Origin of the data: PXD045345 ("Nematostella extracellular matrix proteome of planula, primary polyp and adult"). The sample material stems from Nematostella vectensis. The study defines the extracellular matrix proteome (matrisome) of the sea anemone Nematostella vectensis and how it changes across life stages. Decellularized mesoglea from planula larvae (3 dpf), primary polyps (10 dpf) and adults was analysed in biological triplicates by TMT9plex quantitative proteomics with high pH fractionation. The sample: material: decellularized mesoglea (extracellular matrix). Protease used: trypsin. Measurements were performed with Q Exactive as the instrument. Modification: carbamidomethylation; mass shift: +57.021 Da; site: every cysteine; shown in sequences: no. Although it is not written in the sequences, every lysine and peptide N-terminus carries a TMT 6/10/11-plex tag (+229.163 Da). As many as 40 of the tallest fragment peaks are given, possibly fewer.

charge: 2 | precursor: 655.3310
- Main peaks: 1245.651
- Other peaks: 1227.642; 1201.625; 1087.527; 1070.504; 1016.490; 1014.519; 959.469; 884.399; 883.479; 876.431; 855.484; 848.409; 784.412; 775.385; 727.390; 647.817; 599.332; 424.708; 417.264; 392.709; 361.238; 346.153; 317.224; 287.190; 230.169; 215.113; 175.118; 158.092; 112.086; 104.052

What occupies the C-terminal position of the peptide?
Residue: arginine (R).

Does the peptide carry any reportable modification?
Yes, as follows: oxidation on M2.

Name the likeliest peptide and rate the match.
GM(+15.99)TGAQGVMGR (0.99)

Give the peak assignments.
775.385 -> y(8), 784.412 -> b(7)-CH4SO, 230.169 -> intact tag, 175.118 -> y(1), 883.479 -> b(8)-CH4SO, 876.431 -> y(9), 346.153 -> y(3)-NH3, 215.113 -> y(2)-NH3, 158.092 -> y(1)-NH3, 599.332 -> b(5)-CH4SO, 727.390 -> b(6)-CH4SO, 287.190 -> b(1), 104.052 -> M immonium, 848.409 -> b(7), 112.086 -> R-NH3 immonium, 959.469 -> y(10)-CH4SO, 1014.519 -> b(9)-CH4SO